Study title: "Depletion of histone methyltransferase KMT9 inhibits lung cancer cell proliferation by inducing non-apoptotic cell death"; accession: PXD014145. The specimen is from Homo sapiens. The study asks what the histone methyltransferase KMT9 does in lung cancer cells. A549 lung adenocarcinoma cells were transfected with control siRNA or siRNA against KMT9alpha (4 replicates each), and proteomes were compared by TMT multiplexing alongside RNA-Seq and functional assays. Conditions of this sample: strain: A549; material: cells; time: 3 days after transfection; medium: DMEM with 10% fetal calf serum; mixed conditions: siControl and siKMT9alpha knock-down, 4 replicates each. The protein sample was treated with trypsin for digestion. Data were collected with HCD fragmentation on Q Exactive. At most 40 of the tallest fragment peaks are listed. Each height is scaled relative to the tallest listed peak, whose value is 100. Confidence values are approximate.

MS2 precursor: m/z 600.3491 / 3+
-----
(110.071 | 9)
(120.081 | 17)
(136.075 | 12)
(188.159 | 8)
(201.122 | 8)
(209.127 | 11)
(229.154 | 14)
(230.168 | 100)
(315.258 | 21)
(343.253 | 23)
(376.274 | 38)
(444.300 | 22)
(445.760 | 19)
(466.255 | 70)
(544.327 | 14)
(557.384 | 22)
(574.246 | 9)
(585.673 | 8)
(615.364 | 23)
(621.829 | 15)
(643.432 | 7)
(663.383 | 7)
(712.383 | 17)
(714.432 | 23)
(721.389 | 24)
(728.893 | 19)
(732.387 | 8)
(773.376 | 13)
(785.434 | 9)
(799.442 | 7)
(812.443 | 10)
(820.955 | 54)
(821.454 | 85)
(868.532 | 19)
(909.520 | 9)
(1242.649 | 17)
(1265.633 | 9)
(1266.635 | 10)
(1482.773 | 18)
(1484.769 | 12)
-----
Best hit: (+229.16)-ITLPVDFVTADK(+229.16) with a sodium ion in place of a proton (+21.982 Da); the site is not settled [probable, 90%]
Source protein: Phosphoglycerate kinase 1 (PGK1, P00558); Protein positions: 280-291; Observed mass: 1798.025 Da
Peak identities:
376.27	y1
663.38	y4
909.52	y6
1242.65	y9
621.83	y9++
728.89	y11++
343.25	b1
444.30	b2
557.38	b3
544.33	y3-H2O
315.26	a1
120.08	imm F
230.17	intact tag